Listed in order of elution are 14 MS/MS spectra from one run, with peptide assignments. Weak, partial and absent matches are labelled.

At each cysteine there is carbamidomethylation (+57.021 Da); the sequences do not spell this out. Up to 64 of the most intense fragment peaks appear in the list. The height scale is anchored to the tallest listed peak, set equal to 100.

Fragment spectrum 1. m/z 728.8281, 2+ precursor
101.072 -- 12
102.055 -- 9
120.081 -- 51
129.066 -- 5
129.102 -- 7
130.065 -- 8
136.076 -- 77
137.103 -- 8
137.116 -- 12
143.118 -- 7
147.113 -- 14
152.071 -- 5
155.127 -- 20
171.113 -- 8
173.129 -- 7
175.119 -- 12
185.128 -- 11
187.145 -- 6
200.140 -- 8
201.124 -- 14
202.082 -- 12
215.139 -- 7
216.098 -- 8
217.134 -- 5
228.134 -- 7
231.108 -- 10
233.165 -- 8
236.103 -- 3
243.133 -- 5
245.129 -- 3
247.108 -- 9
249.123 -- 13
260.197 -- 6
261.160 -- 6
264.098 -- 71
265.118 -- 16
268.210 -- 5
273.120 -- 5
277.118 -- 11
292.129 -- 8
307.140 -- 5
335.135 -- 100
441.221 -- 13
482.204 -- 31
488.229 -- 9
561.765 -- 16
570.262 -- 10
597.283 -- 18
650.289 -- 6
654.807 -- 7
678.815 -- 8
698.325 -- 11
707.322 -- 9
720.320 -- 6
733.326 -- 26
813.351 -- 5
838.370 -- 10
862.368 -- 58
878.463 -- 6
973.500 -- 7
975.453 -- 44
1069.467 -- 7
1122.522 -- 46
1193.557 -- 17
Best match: [Carbamyl]-GYAFIEYEHER (confident)
Assigned peaks:
* 335.14 = b3
* 136.08 = imm Y
* 264.10 = b2
* 862.37 = y6
* 120.08 = imm F
* 1122.52 = y8
* 975.45 = y7
* 482.20 = b4
* 733.33 = y5
* 597.28 = y9++
* 1193.56 = y9
* 561.77 = y8++
* 441.22 = y3
* 175.12 = y1
* 570.26 = y4
* 102.06 = imm E
* 488.23 = y7++
* 678.82 = y10++
* 233.17 = int. FI-CO
* 215.14 = int. IE-CO
* 261.16 = int. FI
* 720.32 = parent-NH3++
* 307.14 = a3
* 243.13 = int. IE
* 236.10 = a2

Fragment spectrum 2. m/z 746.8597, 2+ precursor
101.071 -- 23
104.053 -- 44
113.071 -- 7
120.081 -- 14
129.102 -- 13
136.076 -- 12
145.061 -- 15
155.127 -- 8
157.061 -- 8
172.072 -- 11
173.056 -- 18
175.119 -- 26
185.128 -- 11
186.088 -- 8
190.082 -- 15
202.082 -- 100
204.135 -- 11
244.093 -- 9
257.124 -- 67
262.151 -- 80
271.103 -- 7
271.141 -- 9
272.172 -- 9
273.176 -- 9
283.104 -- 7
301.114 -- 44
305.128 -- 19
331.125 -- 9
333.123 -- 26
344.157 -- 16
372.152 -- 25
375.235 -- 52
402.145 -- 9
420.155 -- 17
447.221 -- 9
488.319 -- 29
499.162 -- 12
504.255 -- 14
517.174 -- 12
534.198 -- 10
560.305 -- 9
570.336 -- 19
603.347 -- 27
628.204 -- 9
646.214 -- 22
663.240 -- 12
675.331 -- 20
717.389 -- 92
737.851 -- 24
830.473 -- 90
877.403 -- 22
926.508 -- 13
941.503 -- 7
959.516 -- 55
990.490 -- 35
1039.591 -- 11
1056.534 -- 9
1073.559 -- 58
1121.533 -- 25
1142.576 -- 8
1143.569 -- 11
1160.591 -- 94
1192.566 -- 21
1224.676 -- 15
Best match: SGGMSNELNN[Deamidated]IISR (confident)
Assigned peaks:
* 202.08 = b3
* 1160.59 = y10
* 717.39 = y6
* 830.47 = y7
* 262.15 = y2
* 1073.56 = y9
* 959.52 = y8
* 375.24 = y3
* 104.05 = imm M
* 488.32 = y4
* 603.35 = y5
* 175.12 = y1
* 333.12 = b4
* 737.85 = parent-H2O++
* 646.21 = b7-NH3
* 305.13 = a4
* 420.16 = b5
* 145.06 = b2
* 663.24 = b7
* 517.17 = b6-NH3
* 1143.57 = y10-NH3
* 534.20 = b6
* 244.09 = int. NE
* 402.15 = b5-H2O
* 1056.53 = y9-NH3
* 331.13 = int. SNE
* 1142.58 = y10-H2O
* 941.50 = y8-H2O

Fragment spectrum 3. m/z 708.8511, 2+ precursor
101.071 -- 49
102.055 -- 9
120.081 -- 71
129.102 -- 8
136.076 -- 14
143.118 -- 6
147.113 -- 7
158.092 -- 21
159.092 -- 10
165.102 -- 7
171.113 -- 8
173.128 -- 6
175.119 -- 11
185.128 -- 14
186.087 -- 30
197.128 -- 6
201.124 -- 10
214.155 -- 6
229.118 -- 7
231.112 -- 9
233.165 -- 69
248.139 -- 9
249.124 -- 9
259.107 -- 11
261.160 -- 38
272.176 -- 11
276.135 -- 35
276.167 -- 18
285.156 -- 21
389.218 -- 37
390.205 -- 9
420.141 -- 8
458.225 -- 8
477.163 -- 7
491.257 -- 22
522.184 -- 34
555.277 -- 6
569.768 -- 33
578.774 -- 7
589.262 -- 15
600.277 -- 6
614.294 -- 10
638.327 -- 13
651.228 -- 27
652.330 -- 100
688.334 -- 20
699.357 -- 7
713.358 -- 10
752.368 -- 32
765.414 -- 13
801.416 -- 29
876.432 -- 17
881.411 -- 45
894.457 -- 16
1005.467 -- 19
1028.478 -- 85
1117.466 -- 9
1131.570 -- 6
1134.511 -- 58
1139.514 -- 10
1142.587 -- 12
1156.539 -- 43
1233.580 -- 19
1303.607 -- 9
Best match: IFQFQ[Deamidated]NFTNTR (confident)
Assigned peaks:
* 1028.48 = y8
* 120.08 = imm F
* 233.17 = a2
* 101.07 = imm Q
* 881.41 = y7
* 1156.54 = y9
* 261.16 = b2
* 389.22 = b3
* 276.14 = int. FQ
* 569.77 = y9-H2O++
* 752.37 = y6
* 491.26 = y4
* 158.09 = y1-NH3
* 276.17 = y2
* 638.33 = y5
* 175.12 = y1
* 1139.51 = y9-NH3
* 248.14 = int. FQ-CO
* 390.21 = y3
* 231.11 = int. FT-H2O
* 249.12 = int. FT
* 1303.61 = y10
* 578.77 = y9++
Likely also present: NAVEEYVYEFR, 2+, precursor 709.83. Ions: b2 186.09, b3 285.16, y4 614.29, y5 713.36, y7 1005.47, y8 1134.51, y9 1233.58

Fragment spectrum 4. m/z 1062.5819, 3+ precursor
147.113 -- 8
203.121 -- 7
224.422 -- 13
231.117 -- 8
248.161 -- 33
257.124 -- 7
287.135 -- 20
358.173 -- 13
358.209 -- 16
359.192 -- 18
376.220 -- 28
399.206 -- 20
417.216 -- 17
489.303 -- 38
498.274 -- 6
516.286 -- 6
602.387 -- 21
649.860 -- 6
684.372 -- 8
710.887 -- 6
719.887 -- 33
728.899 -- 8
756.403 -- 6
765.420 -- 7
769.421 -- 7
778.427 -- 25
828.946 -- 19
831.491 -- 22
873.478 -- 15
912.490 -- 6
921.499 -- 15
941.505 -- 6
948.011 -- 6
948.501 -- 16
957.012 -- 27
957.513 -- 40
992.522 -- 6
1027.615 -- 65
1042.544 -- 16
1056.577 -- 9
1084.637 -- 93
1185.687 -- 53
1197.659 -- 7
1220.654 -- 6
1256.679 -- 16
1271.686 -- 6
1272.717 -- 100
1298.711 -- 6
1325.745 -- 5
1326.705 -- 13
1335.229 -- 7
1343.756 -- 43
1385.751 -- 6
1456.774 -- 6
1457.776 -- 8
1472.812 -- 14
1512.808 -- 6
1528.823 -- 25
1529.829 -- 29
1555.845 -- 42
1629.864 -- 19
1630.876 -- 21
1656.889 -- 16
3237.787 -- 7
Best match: VMSVVQTKPVQTSAVTGQASTGPVTQIIQTK at M+1 (probable)
Assigned peaks:
* 1272.72 = y12
* 1084.64 = y10
* 1027.62 = y9
* 1185.69 = y11
* 1343.76 = y13
* 1555.85 = b15
* 957.51 = b19++ M+1
* 489.30 = y4
* 719.89 = b14-H2O++
* 248.16 = y2
* 1529.83 = y15 M+1
* 376.22 = y3
* 957.01 = b19++
* 778.43 = b15++
* 1528.82 = y15
* 831.49 = y7
* 1630.88 = y16 M+1
* 602.39 = y5
* 287.14 = int. TGQ
* 399.21 = b4-H2O
* 1629.86 = y16
* 828.95 = b16++
* 359.19 = y3-NH3
* 417.22 = b4
* 1042.54 = b21-NH3++
* 358.21 = y3-H2O
* 948.50 = b19-NH3++
* 1656.89 = b16
* 921.50 = b18++
* 873.48 = b8
* 358.17 = int. TGQA
* 1056.58 = parent-NH3+++
* 147.11 = y1
* 684.37 = b13-H2O++
* 1457.78 = b14 M+1
* 231.12 = b2
* 728.90 = b14++
* 1335.23 = y26++
* 769.42 = b15-H2O++
* 1197.66 = b11
* 257.12 = int. GQA
* 203.12 = a2
* 756.40 = y15-NH3++
* 1298.71 = b12
* 1385.75 = b13
* 498.27 = b5-H2O
* 912.49 = b18-H2O++
* 649.86 = b12++
* 948.01 = b19-H2O++
* 1456.77 = b14
* 516.29 = b5
* 1325.75 = y13-H2O

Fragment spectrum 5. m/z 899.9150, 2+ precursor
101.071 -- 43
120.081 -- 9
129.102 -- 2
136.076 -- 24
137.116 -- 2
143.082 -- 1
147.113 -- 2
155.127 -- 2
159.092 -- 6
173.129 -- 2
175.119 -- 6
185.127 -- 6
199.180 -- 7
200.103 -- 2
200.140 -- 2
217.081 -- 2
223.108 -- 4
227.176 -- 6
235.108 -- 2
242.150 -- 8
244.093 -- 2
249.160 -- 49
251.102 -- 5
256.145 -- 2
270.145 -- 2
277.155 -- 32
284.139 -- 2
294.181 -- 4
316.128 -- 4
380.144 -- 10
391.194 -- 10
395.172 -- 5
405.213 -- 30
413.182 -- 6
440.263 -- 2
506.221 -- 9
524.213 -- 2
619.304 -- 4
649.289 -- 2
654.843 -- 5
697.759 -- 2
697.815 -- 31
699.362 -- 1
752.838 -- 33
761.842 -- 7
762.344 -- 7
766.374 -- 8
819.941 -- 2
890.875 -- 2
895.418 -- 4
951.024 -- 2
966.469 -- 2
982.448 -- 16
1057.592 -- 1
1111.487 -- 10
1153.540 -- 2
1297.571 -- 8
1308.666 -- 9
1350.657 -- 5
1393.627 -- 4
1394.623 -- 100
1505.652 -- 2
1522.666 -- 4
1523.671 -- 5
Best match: YIQPWESEFIDSQ[Deamidated]R (confident)
Assigned peaks:
* 1394.62 = y11
* 249.16 = a2
* 101.07 = imm Q
* 752.84 = y12-H2O++
* 277.16 = b2
* 697.82 = y11++
* 405.21 = b3
* 136.08 = imm Y
* 982.45 = y8
* 1111.49 = y9
* 391.19 = y3
* 506.22 = y4
* 120.08 = imm F
* 766.37 = y6
* 242.15 = int. IQ
* 1297.57 = y10
* 762.34 = y12++ M+1
* 761.84 = y12++
* 175.12 = y1
* 159.09 = imm W
* 413.18 = int. PWE
* 395.17 = int. PWE-H2O
* 316.13 = int. WE
* 895.42 = y7
* 619.30 = y5
* 649.29 = y10++
* 1505.65 = y12-NH3
* 284.14 = int. PW
* 256.15 = int. PW-CO
* 217.08 = int. ES

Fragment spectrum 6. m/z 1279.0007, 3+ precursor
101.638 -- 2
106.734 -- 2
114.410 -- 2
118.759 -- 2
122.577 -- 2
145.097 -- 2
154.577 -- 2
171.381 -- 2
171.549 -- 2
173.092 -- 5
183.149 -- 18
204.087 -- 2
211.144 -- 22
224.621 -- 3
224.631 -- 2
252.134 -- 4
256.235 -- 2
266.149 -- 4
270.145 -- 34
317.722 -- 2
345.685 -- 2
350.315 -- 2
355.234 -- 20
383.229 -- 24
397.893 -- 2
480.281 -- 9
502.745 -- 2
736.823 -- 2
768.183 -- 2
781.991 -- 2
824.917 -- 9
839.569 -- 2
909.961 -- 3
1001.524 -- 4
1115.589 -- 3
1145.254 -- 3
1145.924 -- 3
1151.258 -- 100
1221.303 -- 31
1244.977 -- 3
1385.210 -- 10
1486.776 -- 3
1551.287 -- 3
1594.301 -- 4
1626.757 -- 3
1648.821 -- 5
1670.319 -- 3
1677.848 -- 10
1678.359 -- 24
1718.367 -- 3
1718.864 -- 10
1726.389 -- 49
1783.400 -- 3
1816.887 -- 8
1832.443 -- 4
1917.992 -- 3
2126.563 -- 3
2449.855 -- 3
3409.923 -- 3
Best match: TAPLPPASQTTPLQMALNGKPAPPPQSQSPEVEQLGR at M+1 (possible)
Assigned peaks:
* 1726.39 = y33++
* 270.15 = b3
* 1221.30 = y35+++
* 1678.36 = y32++ M+1
* 383.23 = b4
* 355.23 = a4
* 1385.21 = y26++
* 1677.85 = y32++
* 824.92 = y15++
* 480.28 = b5
* 1816.89 = y17
* 173.09 = b2
* 1648.82 = y15
* 252.13 = b3-H2O
* 266.15 = int. PPA
* 1001.52 = y19++
* 1244.98 = y36+++
* 145.10 = a2

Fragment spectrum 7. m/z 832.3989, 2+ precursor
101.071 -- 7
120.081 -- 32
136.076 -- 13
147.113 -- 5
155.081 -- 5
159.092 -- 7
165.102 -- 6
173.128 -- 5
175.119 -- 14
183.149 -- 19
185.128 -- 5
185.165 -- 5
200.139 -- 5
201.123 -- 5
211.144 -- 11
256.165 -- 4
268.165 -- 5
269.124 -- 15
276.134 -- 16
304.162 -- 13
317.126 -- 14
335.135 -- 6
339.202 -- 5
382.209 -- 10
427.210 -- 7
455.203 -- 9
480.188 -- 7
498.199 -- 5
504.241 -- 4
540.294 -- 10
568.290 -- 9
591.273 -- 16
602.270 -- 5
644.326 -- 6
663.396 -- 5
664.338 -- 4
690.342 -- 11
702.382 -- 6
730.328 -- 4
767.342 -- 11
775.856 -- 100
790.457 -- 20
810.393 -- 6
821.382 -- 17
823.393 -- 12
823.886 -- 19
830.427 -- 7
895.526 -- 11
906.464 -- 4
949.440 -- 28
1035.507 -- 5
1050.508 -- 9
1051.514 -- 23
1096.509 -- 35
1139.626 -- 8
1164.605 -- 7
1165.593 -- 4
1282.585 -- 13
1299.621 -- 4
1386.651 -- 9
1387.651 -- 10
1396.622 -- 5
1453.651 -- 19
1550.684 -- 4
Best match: IPGNWFQMVSAQ[Deamidated]ER (confident)
Assigned peaks:
* 775.86 = y13++
* 1096.51 = y9
* 120.08 = imm F
* 949.44 = y8
* 183.15 = a2
* 823.89 = parent-NH3++
* 1453.65 = y12
* 821.38 = y7
* 276.13 = int. FQ
* 591.27 = y5
* 269.12 = int. PGN
* 175.12 = y1
* 304.16 = y2
* 1282.59 = y10
* 823.39 = parent-H2O++
* 690.34 = y6
* 211.14 = b2
* 767.34 = y13-NH3++
* 540.29 = a5
* 382.21 = b4
* 568.29 = b5
* 455.20 = int. PGNW
* 101.07 = imm Q
* 159.09 = imm W
* 155.08 = int. PG
* 602.27 = int. PGNWF
* 1396.62 = y11
* 268.17 = b3
* 730.33 = int. PGNWFQ
* 504.24 = y4

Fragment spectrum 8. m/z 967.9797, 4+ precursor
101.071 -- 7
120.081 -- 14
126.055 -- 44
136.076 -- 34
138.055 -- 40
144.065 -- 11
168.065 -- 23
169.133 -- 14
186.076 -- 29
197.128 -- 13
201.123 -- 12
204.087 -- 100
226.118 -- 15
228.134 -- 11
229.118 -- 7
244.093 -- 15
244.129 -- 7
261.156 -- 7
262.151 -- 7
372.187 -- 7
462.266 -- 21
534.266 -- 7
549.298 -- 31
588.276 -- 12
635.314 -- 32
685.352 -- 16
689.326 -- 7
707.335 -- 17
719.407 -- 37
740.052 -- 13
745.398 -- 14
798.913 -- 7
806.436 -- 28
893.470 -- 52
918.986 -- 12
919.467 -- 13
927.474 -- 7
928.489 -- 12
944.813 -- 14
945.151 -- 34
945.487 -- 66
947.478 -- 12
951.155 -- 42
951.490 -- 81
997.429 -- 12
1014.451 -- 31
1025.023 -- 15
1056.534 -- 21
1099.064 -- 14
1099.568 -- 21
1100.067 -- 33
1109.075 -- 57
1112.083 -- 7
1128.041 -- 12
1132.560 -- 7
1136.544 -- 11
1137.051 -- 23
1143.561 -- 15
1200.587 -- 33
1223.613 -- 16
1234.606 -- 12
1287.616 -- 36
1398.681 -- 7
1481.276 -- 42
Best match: GSVQSFTPSPVEYHSPGLISNSPVLSGSYSSGISSLSR at M+1 (likely); GSVQSFTPSPVEYHSPGLISN[Deamidated]SPVLSGSYSSGISSLSR (unlikely)
The 1 Da shift has two readings: isotope or deamidation.
Assigned peaks for the leading candidate:
* 893.47 = y9
* 719.41 = y7
* 1287.62 = y13
* 136.08 = imm Y
* 1200.59 = y12
* 549.30 = y5
* 806.44 = y8
* 1137.05 = b22++ M+1
* 462.27 = y4
* 1056.53 = y10
* 707.34 = b7
* 226.12 = b3-H2O
* 1143.56 = y11
* 120.08 = imm F
* 1234.61 = b24++
* 588.28 = b6-H2O
* 1128.04 = b22-NH3++
* 1136.54 = b22++
* 689.33 = b7-H2O
* 244.13 = b3
* 262.15 = y2
* 372.19 = b4
* 798.91 = y16++
* 101.07 = imm Q

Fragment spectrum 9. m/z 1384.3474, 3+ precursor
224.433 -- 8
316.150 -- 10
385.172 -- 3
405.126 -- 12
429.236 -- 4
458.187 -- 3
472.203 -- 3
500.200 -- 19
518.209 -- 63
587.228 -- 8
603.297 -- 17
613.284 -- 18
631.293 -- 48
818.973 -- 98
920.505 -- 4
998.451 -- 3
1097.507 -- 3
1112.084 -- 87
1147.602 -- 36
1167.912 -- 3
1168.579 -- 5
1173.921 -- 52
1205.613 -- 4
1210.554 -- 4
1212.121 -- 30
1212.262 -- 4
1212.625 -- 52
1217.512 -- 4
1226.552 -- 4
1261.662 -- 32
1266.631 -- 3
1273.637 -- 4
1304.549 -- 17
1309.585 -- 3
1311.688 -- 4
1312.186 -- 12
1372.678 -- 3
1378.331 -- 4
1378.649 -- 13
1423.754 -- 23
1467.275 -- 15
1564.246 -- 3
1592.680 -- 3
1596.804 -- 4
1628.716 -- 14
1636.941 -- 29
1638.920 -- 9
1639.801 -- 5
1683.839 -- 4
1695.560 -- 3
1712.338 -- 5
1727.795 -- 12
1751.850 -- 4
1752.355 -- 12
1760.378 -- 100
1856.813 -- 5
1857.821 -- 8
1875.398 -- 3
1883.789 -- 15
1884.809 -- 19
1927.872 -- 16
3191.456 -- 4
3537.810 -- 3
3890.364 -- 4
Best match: LSDSDIPGSSEESPQVVEAPGTESDPRLPTVLESELVQR at M+1 (probable)
Assigned peaks:
* 1760.38 = y33++
* 818.97 = y14++
* 1112.08 = y20++
* 518.21 = b5
* 1212.63 = y22++ M+1
* 631.29 = b6
* 1147.60 = y21++
* 1261.66 = y23++
* 1212.12 = y22++
* 1636.94 = y14
* 1423.75 = y26++
* 500.20 = b5-H2O
* 613.28 = b6-H2O
* 603.30 = a6
* 1304.55 = b13
* 1927.87 = b19
* 1467.28 = y27++
* 1628.72 = b16
* 405.13 = int. SDSD
* 1727.80 = b17
* 1752.36 = y33-NH3++ M+1
* 316.15 = b3
* 587.23 = int. PGSSEE
* 1217.51 = b12
* 1751.85 = y33-NH3++
* 1378.33 = parent-NH3+++
* 429.24 = int. VLES
* 458.19 = int. PGSSE
* 385.17 = b4-H2O
* 472.20 = int. PGTES

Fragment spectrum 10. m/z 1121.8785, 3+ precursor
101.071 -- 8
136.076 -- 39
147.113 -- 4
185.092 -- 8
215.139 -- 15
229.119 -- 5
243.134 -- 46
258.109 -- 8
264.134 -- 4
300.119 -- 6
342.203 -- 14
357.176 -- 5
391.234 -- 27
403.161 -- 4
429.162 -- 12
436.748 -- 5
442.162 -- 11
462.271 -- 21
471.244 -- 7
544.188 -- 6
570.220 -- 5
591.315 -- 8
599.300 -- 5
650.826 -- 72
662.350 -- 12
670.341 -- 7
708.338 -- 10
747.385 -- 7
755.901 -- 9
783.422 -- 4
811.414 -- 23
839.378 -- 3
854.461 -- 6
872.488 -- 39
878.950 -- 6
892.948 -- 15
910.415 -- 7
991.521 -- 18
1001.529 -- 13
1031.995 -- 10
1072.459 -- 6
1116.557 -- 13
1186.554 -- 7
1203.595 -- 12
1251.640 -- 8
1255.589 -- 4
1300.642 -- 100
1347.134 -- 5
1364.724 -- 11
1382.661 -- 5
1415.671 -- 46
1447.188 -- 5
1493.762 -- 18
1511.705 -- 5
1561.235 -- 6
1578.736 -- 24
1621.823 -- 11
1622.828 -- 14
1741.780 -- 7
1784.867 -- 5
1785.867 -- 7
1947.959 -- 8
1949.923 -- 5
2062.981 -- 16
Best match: IEVEQALAHPYLEQYYDPSDEPIAEAPFK at M+1 (probable)
Assigned peaks:
* 1300.64 = y12
* 650.83 = y12++
* 243.13 = b2
* 1415.67 = y13
* 136.08 = imm Y
* 872.49 = y8
* 391.23 = y3
* 1578.74 = y14
* 811.41 = b14++
* 462.27 = y4
* 991.52 = b9
* 1493.76 = b13
* 2062.98 = b17
* 892.95 = b15++
* 215.14 = a2
* 342.20 = b3
* 1622.83 = b14 M+1
* 1116.56 = y10
* 1001.53 = y9
* 1203.60 = y11
* 662.35 = y6
* 429.16 = int. PSDE
* 1621.82 = b14
* 442.16 = int. YYD
* 1364.72 = b12
* 708.34 = y13++
* 1032.00 = b17++
* 185.09 = int. PS
* 1947.96 = b16
* 591.32 = y5
* 1251.64 = b11
* 258.11 = int. EQ
* 101.07 = imm Q
* 670.34 = b6
* 747.39 = b13++
* 471.24 = b4
* 1186.55 = y20++
* 300.12 = int. DPS
* 854.46 = b8
* 570.22 = int. QYYD
* 1347.13 = y23++
* 1382.66 = y24++
* 436.75 = y8++
* 599.30 = b5
* 357.18 = int. VEQ
* 229.12 = int. EV
* 147.11 = y1
* 783.42 = b7

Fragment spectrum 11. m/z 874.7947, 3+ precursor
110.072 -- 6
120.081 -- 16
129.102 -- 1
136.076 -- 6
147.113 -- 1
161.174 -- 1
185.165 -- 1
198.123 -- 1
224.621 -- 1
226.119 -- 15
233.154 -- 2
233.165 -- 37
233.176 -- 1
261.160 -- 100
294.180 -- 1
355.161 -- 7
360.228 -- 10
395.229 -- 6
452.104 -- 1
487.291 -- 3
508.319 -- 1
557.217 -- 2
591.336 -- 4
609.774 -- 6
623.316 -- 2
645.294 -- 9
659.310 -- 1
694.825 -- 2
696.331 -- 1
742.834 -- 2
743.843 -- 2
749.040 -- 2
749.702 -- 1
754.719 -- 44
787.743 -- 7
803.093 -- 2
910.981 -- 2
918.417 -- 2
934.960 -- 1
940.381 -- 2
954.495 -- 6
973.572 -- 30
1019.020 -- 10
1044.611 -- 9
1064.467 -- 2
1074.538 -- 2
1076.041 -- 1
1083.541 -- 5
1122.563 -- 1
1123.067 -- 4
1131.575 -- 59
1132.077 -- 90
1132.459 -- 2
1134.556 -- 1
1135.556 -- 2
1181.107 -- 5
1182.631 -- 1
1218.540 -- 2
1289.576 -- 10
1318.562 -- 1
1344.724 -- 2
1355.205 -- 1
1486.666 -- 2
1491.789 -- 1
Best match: LFVPQESDTLFYHAPPLSAITFK at M+1 (probable)
Assigned peaks:
* 261.16 = b2
* 1132.08 = y20++ M+1
* 1131.58 = y20++
* 754.72 = y20+++
* 233.17 = a2
* 973.57 = y9
* 120.08 = imm F
* 226.12 = int. PQ
* 360.23 = b3
* 1019.02 = y18++
* 1044.61 = y10
* 787.74 = y21+++
* 355.16 = int. PQE
* 954.50 = y17++
* 136.08 = imm Y
* 395.23 = y3
* 110.07 = imm H
* 1181.11 = y21++
* 591.34 = y11++
* 1123.07 = y20-NH3++
* 487.29 = y9++
* 1344.72 = y12
* 910.98 = y16++
* 1074.54 = y19-NH3++
* 557.22 = int. PQESD
* 294.18 = y2
* 129.10 = y1-H2O
* 147.11 = y1
* 1491.79 = y13
* 198.12 = int. PQ-CO
* 1122.56 = y20-H2O++

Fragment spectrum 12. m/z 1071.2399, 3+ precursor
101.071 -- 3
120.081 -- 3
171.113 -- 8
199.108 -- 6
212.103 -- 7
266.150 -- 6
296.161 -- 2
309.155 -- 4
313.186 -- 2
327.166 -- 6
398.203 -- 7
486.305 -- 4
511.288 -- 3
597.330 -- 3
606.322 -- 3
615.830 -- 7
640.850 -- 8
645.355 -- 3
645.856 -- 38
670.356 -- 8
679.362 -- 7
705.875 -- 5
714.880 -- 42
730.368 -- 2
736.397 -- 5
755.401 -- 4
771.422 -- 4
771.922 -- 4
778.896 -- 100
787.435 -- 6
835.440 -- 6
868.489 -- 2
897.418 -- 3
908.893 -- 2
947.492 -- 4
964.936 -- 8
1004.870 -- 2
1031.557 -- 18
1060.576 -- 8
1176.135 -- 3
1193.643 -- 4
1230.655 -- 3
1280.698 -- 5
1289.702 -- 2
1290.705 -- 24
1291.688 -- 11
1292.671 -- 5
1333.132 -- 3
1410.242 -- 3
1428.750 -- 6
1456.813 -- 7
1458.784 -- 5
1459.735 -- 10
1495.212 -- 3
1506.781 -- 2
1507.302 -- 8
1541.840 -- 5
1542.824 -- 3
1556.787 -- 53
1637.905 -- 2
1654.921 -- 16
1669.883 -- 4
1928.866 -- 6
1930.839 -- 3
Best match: TPPPPSPLPFPTQAILPPAPSSYFSHPTIR at M+1 (probable)
Assigned peaks:
* 778.90 = y14++
* 1556.79 = y14
* 1031.56 = b10
* 1654.92 = b16
* 1459.74 = y13
* 171.11 = a2
* 398.20 = int. PTQA
* 266.15 = int. PPA
* 787.44 = b8
* 327.17 = int. PTQ
* 1428.75 = b14
* 199.11 = b2
* 835.44 = y15++
* 1541.84 = b15
* 309.16 = int. PTQ-H2O
* 1669.88 = y15
* 486.31 = y4
* 120.08 = imm F
* 101.07 = imm Q
* 511.29 = int. PTQAI
* 313.19 = int. QAI
* 296.16 = b3
* 730.37 = y13++
* 1637.91 = b16-NH3
* 1004.87 = y28+++

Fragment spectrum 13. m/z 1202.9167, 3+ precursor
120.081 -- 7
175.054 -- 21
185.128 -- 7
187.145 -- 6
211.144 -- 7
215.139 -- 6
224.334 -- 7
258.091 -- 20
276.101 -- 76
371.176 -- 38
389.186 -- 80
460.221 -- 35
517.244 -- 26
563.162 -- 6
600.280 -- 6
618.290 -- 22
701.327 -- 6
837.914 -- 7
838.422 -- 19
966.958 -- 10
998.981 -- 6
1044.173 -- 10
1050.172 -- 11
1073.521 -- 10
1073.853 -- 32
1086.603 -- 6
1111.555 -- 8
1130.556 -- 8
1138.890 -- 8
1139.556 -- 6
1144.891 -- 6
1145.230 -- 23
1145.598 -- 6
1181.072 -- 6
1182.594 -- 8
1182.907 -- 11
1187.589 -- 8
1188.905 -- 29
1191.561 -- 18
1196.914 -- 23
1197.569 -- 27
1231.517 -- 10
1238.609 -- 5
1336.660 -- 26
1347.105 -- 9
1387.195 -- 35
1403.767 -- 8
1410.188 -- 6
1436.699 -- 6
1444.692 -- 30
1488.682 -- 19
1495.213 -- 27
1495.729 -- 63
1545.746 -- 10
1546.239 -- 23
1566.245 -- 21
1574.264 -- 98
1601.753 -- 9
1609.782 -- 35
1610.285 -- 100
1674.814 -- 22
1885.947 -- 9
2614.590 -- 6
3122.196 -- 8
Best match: [Carbamyl]-MTIAGTTDTPTDVTHHPIPSEEDINFILNEVR (probable)
Assigned peaks:
* 1610.29 = y29++ M+1
* 1574.26 = y28++
* 389.19 = b3
* 276.10 = b2
* 371.18 = b3-H2O
* 1387.20 = y24++
* 1609.78 = y29++
* 460.22 = b4
* 1073.85 = y29+++ M+1
* 1444.69 = y25++
* 1495.21 = y26++
* 1336.66 = y23++
* 517.24 = b5
* 1196.91 = parent-H2O+++
* 1546.24 = b28++ M+1
* 618.29 = b6
* 1674.81 = y14
* 175.05 = b1
* 258.09 = b2-H2O
* 1073.52 = y29+++
* 1545.75 = b28++
* 966.96 = b18++
* 1130.56 = y19++
* 120.08 = imm F
* 211.14 = int. PI
* 185.13 = int. IA
* 837.91 = y14++
* 701.33 = b7-H2O
* 600.28 = b6-H2O
* 215.14 = int. TI
* 187.15 = int. TI-CO

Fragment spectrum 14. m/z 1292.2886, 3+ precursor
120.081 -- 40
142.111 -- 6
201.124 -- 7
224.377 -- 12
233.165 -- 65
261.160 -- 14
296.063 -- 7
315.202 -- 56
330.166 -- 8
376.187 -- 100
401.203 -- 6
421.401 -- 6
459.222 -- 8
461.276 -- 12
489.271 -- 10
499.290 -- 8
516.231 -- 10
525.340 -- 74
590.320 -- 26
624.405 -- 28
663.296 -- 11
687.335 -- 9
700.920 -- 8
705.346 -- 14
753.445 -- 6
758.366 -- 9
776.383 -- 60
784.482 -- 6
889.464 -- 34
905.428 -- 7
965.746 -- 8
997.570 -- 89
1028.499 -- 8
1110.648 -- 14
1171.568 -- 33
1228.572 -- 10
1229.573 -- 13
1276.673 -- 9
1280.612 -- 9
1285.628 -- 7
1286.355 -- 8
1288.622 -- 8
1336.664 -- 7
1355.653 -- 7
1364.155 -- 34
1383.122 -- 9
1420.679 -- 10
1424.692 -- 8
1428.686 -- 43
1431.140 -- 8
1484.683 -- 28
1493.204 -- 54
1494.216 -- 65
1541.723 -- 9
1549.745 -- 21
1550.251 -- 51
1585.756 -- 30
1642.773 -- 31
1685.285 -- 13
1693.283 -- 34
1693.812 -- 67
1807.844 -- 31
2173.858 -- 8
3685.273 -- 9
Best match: FLDLTDAIEEGTLDGLDHSDFQDTDIPFEVPLPAK at M+1 (probable)
Assigned peaks:
* 376.19 = b3
* 997.57 = y9
* 525.34 = y5
* 233.17 = a2
* 776.38 = b7
* 315.20 = y3
* 1493.20 = y27++
* 1550.25 = y28++ M+1
* 1428.69 = y26++
* 120.08 = imm F
* 1693.28 = y31++
* 889.46 = b8
* 1364.16 = y25++
* 1642.77 = y30++
* 624.41 = y6
* 1484.68 = y27-NH3++
* 590.32 = b5
* 1549.75 = y28++
* 705.35 = b6
* 261.16 = b2
* 1110.65 = y10
* 461.28 = a4
* 489.27 = b4
* 1228.57 = y22++
* 687.34 = b6-H2O
* 758.37 = b7-H2O
* 1028.50 = y18++
* 330.17 = int. DLT
* 499.29 = y9++
* 201.12 = y2-NH3
* 1355.65 = y25-NH3++
* 753.45 = y7
* 401.20 = int. LTDA

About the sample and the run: The sample comes from Homo sapiens. Recorded for this sample: material: cells; strain: 143B.TK- and its rho0 derivative (mixed); method: SILAC labelling, Q Exactive; silac mix: rho0 cells versus parental 143B.TK- cells. The proteins underwent trypsin digestion. The method of fragmentation was HCD.